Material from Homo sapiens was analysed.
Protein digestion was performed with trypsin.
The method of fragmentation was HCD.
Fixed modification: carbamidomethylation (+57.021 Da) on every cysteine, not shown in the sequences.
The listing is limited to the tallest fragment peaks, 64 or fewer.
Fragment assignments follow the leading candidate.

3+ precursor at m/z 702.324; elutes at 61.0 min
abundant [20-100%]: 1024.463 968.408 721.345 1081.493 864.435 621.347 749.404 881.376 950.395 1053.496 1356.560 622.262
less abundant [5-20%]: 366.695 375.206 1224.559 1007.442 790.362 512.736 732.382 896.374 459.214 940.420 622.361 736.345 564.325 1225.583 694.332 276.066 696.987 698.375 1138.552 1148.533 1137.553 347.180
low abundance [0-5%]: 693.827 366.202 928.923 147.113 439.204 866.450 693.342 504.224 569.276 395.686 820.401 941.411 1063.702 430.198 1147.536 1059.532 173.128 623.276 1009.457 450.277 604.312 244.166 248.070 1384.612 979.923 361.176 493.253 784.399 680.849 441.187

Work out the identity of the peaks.
- y1 +K, 147.113
- y3 +FR, 450.277
- y4 +N, 564.325
- y5 +G, 621.347
- y6 +Q, 749.404
- y6^2, 375.206
- y7 +D, 864.435
- y8 +C, 1024.463
- y8^2, 512.736
- y9 +I, 1137.553
- y9^2, 569.276
- y11 +CS, 1384.612
- b4, 459.214
- b6 +YV, 721.345
- b6^2, 361.176
- b7 +C, 881.376
- b7^2, 441.187
- b8 +S, 968.408
- b9 +I, 1081.493
- b11 +CD, 1356.560
- b16^2, 979.923
- y6-NH3, 732.382
- y6-NH3^2, 366.695
- y8-NH3, 1007.442
- y8-NH3^2, 504.224
- y15-NH3^2, 928.923
- b8-H2O, 950.395
- a9, 1053.496
- internal-CS, 248.070
- internal-CD, 276.066
- y9+i, 1138.552

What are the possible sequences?
[+43.0058]-GMARYVCSICDQGNFRK
Match probability: 0.99

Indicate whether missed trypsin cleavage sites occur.
The number of missed sites is 2: after R4 and R16.